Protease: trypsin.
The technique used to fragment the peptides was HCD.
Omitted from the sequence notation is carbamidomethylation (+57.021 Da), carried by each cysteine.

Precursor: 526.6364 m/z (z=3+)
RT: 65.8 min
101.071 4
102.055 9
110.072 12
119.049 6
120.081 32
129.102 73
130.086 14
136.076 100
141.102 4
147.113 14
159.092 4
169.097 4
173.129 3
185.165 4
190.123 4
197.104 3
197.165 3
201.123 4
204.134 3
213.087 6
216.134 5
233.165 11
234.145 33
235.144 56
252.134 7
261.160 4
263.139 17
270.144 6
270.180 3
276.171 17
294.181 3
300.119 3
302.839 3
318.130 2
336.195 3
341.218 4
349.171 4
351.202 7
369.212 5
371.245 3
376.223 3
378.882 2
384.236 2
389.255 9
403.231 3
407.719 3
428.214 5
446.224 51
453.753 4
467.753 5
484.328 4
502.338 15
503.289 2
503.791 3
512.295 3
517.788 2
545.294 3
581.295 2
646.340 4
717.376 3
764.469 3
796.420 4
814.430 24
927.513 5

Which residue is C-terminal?
K, that is, lysine.

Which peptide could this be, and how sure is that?
YVIFKIPATVPDSK
Probability: 99%

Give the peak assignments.
120.081,immonium F
129.102,y1-18
130.086,y1-17
136.076,immonium Y
141.102,internal PA-28
147.113,y1
169.097,internal PA
173.129,internal TV-28
201.123,internal TV
213.087,internal PD
216.134,y2-18
233.165,internal IF-28
234.145,y2
235.144,a2
252.134,internal PAT-18
261.160,internal IF
263.139,b2
270.144,internal PAT
276.171,internal FK
300.119,internal PDS
349.171,y3
369.212,internal PATV
376.223,b3
389.255,internal IFK
407.719,y8^2
428.214,y4-18
446.224,y4
502.338,internal IFKI
545.294,y5
581.295,internal PATVPD
646.340,y6
717.376,y7
764.469,b6
796.420,y8-18
814.430,y8
927.513,y9